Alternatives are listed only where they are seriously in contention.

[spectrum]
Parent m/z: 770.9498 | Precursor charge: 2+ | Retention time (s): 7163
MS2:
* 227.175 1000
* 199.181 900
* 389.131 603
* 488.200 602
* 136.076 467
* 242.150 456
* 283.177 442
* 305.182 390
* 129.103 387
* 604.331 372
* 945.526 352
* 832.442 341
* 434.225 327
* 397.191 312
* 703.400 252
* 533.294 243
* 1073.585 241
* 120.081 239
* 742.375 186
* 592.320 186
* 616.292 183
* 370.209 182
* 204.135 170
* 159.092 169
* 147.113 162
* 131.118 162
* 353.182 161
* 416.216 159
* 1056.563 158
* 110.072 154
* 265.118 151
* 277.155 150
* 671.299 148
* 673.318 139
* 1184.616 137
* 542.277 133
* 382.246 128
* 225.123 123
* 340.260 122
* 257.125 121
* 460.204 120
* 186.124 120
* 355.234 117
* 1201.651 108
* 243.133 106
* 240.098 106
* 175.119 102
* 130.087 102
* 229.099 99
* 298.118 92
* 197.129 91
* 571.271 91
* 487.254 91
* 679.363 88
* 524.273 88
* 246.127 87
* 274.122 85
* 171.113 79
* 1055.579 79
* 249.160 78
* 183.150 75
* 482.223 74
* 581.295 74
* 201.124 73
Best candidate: LLLQQLEVAVETGK (99%)
Molecular formula: C69H121N17O22
Precursor mass error: -1.4 ppm
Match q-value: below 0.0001
From protein: N-alpha-acetyltransferase 25, NatB auxiliary subunit (Naa25, Q8BWZ3)
Peak assignments: [(147.113, "y1"), (204.135, "y2"), (305.182, "y3"), (434.225, "y4"), (533.294, "y5"), (604.331, "y6"), (703.400, "y7"), (832.442, "y8"), (945.526, "y9"), (1073.585, "y10"), (1201.651, "y11"), (227.175, "b2"), (340.260, "b3"), (129.103, "y1-H2O"), (130.087, "y1-NH3"), (186.124, "y2-H2O"), (416.216, "y4-H2O"), (1055.579, "y10-H2O"), (1056.563, "y10-NH3"), (1184.616, "y11-NH3"), (592.320, "y11-H2O(2+)"), (199.181, "a2"), (171.113, "internal VA"), (225.123, "internal LE-H2O"), (242.150, "internal LQ"), (243.133, "internal LE"), (257.125, "internal QQ"), (355.234, "internal LLQ"), (370.209, "internal LQQ")]

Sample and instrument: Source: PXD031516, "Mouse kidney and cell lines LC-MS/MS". The sample was taken from Mus musculus. Sample details: genotype: wild type. The proteins had been digested by trypsin. The experiment used HCD for fragmentation.